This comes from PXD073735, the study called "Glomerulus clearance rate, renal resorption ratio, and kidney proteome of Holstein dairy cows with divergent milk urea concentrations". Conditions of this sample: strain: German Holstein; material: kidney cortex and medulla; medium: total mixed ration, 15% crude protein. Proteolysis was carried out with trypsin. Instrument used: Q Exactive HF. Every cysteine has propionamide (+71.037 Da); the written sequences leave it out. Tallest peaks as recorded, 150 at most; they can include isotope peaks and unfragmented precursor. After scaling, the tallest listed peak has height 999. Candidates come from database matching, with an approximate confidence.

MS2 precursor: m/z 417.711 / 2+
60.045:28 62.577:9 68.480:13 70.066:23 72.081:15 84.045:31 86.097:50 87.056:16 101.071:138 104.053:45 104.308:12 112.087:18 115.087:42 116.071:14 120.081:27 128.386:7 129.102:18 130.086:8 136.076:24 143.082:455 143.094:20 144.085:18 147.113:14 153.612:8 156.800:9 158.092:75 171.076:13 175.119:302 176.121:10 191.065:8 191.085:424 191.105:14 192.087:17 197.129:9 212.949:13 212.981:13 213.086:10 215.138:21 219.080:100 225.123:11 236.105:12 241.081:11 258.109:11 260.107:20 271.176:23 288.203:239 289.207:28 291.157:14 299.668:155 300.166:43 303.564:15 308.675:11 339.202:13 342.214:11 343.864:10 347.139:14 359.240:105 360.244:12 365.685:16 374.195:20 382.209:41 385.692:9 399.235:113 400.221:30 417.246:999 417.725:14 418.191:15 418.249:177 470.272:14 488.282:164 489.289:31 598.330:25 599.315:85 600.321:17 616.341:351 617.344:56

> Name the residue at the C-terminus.
R, that is, arginine.

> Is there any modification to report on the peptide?
None.

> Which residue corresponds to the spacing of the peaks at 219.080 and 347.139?
Taking the difference yields 128.059, in agreement with glutamine (Q), residue mass 128.059.

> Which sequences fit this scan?
SMQEALR
Reliability: firm, 98%

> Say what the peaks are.
60.045 a(1); 84.045 Imm-E-H2O; 86.097 Imm-L/I; 101.071 Imm-Q; 104.053 Imm-M; 112.087 Imm-R-NH3; 158.092 y(1)-NH3; 175.119 y(1); 176.121 y(1) isotope; 191.085 a(2); 192.087 a(2) isotope; 219.080 b(2); 258.109 QE internal; 260.107 MQ internal; 271.176 y(2)-NH3; 288.203 y(2); 289.207 y(2) isotope; 299.668 y(5)-H2O^2; 308.675 y(5)^2; 342.214 y(3)-NH3; 347.139 b(3); 359.240 y(3); 360.244 y(3) isotope; 365.685 y(6)-NH3^2; 374.195 y(6)^2; 470.272 y(4)-H2O; 488.282 y(4); 489.289 y(4) isotope; 598.330 y(5)-H2O; 599.315 y(5)-NH3; 600.321 y(5)-NH3 isotope; 616.341 y(5); 617.344 y(5) isotope

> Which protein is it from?
Ketohexokinase (Fructokinase) (KHK, Q0II75), residues 318 to 324.

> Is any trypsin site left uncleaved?
Zero missed sites.

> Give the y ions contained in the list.
y1, y2, y3, y4, y5 and y6.

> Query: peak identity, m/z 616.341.
Peak m/z 616.341 -> y(5): the last 5 residues (QEALR), charge 1+.